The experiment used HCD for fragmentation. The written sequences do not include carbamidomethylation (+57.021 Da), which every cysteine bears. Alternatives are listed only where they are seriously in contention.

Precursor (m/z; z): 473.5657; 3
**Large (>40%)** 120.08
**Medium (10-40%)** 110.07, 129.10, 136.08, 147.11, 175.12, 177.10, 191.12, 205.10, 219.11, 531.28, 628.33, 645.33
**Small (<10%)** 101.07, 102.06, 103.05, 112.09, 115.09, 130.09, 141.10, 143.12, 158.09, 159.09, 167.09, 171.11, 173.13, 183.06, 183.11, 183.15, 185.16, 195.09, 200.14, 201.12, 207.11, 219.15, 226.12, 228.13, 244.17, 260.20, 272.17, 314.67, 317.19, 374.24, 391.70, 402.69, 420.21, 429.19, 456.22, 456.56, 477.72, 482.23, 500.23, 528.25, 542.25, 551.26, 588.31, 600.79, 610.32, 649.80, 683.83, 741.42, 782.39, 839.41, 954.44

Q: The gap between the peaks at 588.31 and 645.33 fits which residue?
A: The interval measures 57.02 and matches glycine (G), residue mass 57.02.

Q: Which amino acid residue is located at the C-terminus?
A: R = arginine.

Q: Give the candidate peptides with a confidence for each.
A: FAVFDGHGGVDAAR
Probability correct: 99%
Other candidates: none

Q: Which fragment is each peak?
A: 175.12 -> y1 | 317.19 -> y3 | 588.31 -> y6 | 645.33 -> y7 | 782.39 -> y8 | 391.70 -> y8^2+ | 839.41 -> y9 | 420.21 -> y9^2+ | 954.44 -> y10 | 477.72 -> y10^2+ | 551.26 -> y11^2+ | 600.79 -> y12^2+ | 219.11 -> b2 | 158.09 -> y1-NH3 | 542.25 -> y11-H2O^2+ | 191.12 -> a2 | 143.12 -> internal-AV-CO | 167.09 -> internal-GH-CO | 171.11 -> internal-AV | 195.09 -> internal-GH | 110.07 -> Imm-H | 112.09 -> Imm-R-NH3 | 120.08 -> Imm-F